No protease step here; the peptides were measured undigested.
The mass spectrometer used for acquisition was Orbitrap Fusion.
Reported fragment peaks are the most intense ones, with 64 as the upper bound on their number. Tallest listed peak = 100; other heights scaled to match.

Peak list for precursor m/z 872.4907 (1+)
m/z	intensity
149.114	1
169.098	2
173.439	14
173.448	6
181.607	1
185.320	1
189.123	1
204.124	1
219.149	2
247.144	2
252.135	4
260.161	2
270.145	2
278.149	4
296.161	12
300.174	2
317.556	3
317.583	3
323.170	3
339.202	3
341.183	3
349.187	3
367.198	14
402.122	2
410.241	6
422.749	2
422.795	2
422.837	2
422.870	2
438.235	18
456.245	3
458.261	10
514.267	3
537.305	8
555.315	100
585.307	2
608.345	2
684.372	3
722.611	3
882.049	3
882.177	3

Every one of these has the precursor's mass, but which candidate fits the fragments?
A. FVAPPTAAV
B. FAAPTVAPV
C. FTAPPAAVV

A fits best. Matched b and y ion counts: 6 for A, 0 for B and 2 for C.

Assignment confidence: 99%
Fragment ions: y6 at 555.315 | internal-PPTAA at 438.235 | internal-APPT at 367.198 | internal-PPT at 296.161 | y5 at 458.261 | y6-H2O at 537.305 | internal-PPT-H2O at 278.149 | internal-PTA-H2O at 252.135 | internal-PTAA at 341.183 | b7 at 684.372 | internal-PTA at 270.145 | internal-AP at 169.098 | y7-H2O at 608.345 | a2 at 219.149 | y3 at 260.161 | b2 at 247.144 | y2 at 189.123